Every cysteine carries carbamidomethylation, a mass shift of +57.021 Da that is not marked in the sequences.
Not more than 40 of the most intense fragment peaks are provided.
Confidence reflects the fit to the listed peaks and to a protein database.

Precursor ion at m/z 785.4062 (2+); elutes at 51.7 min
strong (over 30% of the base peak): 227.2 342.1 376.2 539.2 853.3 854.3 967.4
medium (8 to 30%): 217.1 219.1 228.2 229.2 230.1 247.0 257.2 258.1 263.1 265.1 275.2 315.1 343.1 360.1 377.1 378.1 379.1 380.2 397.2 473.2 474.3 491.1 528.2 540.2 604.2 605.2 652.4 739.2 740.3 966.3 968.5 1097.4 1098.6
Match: LLDMMINSIYTQK
Estimated confidence: 0.99
Formula: C69H116N16O21S2
Monoisotopic mass: 1568.7942 Da
Precursor error: +2.3 ppm
Share of listed intensity explained: 46%
Backbone bonds with an ion: 10 of 12
From protein: Chaperone protein HtpG (htpG, P46208)
Protein's organism: Bacillus subtilis
Neutral mass: 1568.798 Da
Matched peaks:
b2: 227.2
y2-H2O: 257.2
y2-NH3: 258.1
y2: 275.2
b3: 342.1
y3: 376.2
b4: 473.2
y4: 539.2
b5: 604.2
y5: 652.4
y6: 739.2
y7: 853.3
y8: 966.3
y9: 1097.4

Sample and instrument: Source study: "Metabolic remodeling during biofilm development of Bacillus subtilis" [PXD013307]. Taxon: Bacillus subtilis subsp. subtilis NCIB 3610 = ATCC 6051 = DSM 10. Experimental condition: strain: NCIB 3610; material: pellicle biofilm cells; time: 32 h. Peptides were produced with trypsin as the protease. The fragmentation method was HCD. MS2 resolution: low (0.5 m/z tolerance).